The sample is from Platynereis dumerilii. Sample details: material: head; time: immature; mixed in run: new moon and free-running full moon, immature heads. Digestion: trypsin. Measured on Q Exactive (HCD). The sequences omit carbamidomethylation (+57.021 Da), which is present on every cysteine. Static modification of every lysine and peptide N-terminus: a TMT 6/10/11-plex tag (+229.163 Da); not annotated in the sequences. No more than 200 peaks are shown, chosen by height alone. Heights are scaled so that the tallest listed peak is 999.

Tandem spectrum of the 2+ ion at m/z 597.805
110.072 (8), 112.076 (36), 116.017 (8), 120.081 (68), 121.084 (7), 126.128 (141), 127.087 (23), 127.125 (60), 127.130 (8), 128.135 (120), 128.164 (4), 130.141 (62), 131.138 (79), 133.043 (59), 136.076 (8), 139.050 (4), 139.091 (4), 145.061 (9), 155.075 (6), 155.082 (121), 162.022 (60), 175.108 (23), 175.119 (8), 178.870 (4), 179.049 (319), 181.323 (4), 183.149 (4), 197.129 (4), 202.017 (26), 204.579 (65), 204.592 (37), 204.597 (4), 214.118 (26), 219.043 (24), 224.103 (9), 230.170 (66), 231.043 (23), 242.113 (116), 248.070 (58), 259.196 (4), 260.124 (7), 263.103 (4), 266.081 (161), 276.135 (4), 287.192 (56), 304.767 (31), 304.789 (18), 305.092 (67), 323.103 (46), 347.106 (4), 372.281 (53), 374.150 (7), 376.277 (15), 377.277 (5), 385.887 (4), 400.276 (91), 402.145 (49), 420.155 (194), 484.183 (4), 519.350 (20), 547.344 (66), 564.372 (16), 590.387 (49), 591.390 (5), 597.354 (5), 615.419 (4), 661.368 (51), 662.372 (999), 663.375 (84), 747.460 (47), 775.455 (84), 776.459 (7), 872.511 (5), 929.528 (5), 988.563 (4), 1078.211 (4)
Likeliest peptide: GIFDIPGSC (very high)
Modified residues: only the fixed ones; Chemical formula: C50[13C]4H84N11[15N]O16S; Calculated monoisotopic mass: 1193.5954 Da; Cleavages seen: 8 of 8; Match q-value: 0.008; From protein: Ependymin-related protein 4.9 (A0A411F673); Residues: 183-191; Observed mass: 1193.595 Da; Cleavage: one end was not made by the enzyme; Order not shown by the fragments: none
Fragment assignments:
179.049 → y1
266.081 → y2
323.103 → y3
420.155 → y4
287.192 → b1
400.276 → b2
547.344 → b3
662.372 → b4
775.455 → b5
872.511 → b6
929.528 → b7
248.070 → y2-H2O
305.092 → y3-H2O
402.145 → y4-H2O
259.196 → a1
372.281 → a2
519.350 → a3
747.460 → a5
127.087 → internal PG-CO
145.061 → internal GS
155.082 → internal PG
224.103 → internal PGS-H2O
242.113 → internal PGS
263.103 → internal FD
120.081 → imm F
133.043 → imm C(cam)
230.170 → whole tag
126.128 → reporter
127.125 → reporter
127.130 → reporter
128.135 → reporter
130.141 → reporter
131.138 → reporter
121.084 → imm F M+1
663.375 → b4 M+1
776.459 → b5 M+1